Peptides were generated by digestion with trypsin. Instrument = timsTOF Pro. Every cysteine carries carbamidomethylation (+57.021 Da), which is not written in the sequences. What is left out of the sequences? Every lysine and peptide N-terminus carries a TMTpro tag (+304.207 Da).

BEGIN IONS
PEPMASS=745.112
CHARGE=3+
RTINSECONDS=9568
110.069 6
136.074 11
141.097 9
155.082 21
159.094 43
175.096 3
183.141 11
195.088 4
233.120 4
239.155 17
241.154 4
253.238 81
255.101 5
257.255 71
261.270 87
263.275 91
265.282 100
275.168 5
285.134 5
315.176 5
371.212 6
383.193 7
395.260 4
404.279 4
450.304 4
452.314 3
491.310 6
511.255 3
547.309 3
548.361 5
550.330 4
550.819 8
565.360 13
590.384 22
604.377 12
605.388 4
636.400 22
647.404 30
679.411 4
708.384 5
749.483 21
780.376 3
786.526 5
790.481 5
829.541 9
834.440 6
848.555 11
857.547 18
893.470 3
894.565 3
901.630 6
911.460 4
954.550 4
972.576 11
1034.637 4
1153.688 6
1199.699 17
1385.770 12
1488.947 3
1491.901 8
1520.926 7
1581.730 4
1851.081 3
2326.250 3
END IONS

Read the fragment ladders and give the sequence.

At charge 3+, a precursor m/z of 745.112 gives a neutral mass of 2232.314 Da.

Take water plus a proton (19.018) as the start and read the y series from the C-terminus:
y2 565.360: +546.342 = tentatively K(+304.21) + N, order unknown
y3 636.400: +71.040 = A
y4 749.483: +113.083 = L/I
y5 848.555: +99.072 = V
y6 1034.637: +186.082 = W
Subtract the last y ion from the whole peptide (MH+): 1198.68 = residues not identified by this step

b fragments, read from the N-terminus, starting with one proton (1.007):
b1 404.279: +403.272 = V with the terminal +304.21
b2 491.310: +87.031 = S
b3 590.384: +99.074 = V
b4 647.404: +57.020 = G
b6 857.547: +210.143 = tentatively L/I + P, order unknown
b7 972.576: +115.029 = D
b9 1199.699: +227.123 = tentatively A + R, or L/I + N, or Q + V, order unknown
b10 1385.770: +186.071 = W

So far the sequence reads VSVG<gap 210.143>D<gap 227.123>WVLA<gap 546.342>, with masses in place of the unread parts. Each L may be isoleucine.

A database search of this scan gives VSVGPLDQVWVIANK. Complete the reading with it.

The gap of 210.143 is PL, calculated 210.137.
The gap of 227.123 is QV, calculated 227.127.
The gap of 546.342 is NK[TMTpro], calculated 546.345.
Whole peptide: calculated 2232.313 Da, measured 2232.314.

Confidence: 0.99
Marked peaks: 159.094 imm(W) | 383.193 internal-GPLD | 404.279 b1 | 491.310 b2 | 565.360 y2 | 590.384 b3 | 636.400 y3 | 647.404 b4 | 749.483 y4 | 829.541 a6 | 848.555 y5 | 857.547 b6 | 954.550 b7-H2O | 972.576 b7 | 1034.637 y6 | 1199.699 b9 | 1385.770 b10